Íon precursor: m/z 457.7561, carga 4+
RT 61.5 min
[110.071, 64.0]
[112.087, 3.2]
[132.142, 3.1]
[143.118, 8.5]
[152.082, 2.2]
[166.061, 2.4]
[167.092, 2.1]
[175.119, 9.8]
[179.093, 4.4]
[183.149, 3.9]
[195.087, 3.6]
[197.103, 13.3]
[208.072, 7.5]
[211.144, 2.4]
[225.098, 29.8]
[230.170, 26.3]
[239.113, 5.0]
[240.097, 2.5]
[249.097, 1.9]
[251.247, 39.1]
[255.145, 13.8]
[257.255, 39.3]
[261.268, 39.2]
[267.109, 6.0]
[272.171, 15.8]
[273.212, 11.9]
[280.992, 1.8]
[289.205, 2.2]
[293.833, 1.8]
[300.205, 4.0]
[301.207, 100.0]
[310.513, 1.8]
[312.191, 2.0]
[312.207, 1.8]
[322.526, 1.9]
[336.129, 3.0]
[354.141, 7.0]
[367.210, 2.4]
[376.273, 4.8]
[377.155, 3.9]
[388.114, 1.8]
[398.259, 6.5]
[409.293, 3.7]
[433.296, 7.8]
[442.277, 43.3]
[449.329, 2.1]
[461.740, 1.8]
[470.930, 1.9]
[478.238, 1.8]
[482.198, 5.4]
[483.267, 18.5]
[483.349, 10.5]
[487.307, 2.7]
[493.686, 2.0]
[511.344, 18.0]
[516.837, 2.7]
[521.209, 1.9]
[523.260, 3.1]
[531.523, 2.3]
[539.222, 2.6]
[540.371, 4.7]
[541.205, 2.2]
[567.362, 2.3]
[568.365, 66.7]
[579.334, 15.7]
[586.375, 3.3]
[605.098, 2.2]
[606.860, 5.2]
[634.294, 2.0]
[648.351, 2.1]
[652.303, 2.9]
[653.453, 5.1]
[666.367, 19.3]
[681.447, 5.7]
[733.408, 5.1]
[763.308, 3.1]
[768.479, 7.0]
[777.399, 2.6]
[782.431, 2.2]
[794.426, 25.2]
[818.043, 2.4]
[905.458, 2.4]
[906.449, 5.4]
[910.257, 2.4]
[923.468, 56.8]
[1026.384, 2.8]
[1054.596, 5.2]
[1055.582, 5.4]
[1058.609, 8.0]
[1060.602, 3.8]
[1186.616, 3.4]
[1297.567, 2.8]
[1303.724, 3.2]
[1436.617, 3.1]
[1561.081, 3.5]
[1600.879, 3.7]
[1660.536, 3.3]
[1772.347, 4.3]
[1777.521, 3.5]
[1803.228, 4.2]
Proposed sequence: (tmt)-APLGISHEQSHGLPR (confidence 0.99)
Formula: C77[13C]4H131N24[15N]O23
Mass error: -0.1 ppm
Explained intensity: 66%
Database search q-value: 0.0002
Measured neutral mass: 1826.995 Da
Order not shown by the fragments: G12-L13
Fragment matches: 301.207 is b1+; 568.365 is b4+; 110.071 is immonium H; 923.468 is y8+; 442.277 is y4+; 225.098 is int. SH; 230.170 is tag ion; 794.426 is y7+; 666.367 is y6+; 511.344 is b3+; 272.171 is y2+; 579.334 is y5+; 255.145 is y2-NH3+; 197.103 is int. SH-CO; 273.212 is a1+; 483.349 is a3+; 175.119 is y1+; 768.479 is b6+; 354.141 is int. SHE; 398.259 is b2+; 267.109 is int. HE; 681.447 is b5+; 906.449 is y8-NH3+; 482.198 is int. SHEQ; 653.453 is a5+; 239.113 is int. HE-CO; 540.371 is a4+; 183.149 is int. PL-CO; 195.087 is int. HG; 112.087 is immonium R-NH3; 336.129 is int. SHE-H2O; 777.399 is y7-NH3+; 905.458 is y8-H2O+; 211.144 is int. PL; 167.092 is int. HG-CO; 648.351 is y6-H2O+; 249.097 is int. HE-H2O

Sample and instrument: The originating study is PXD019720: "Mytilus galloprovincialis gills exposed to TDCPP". Organism: Mytilus galloprovincialis. Conditions of this sample: run type: fraction series; material: gills; mixed conditions: control, solvent control (acetone) and TDCPP 10 µg/L at 7 and 28 days; extract: high pH reversed-phase peptide fraction; fraction: fraction 7. The proteins had been digested by trypsin. The data come from LTQ Orbitrap Elite.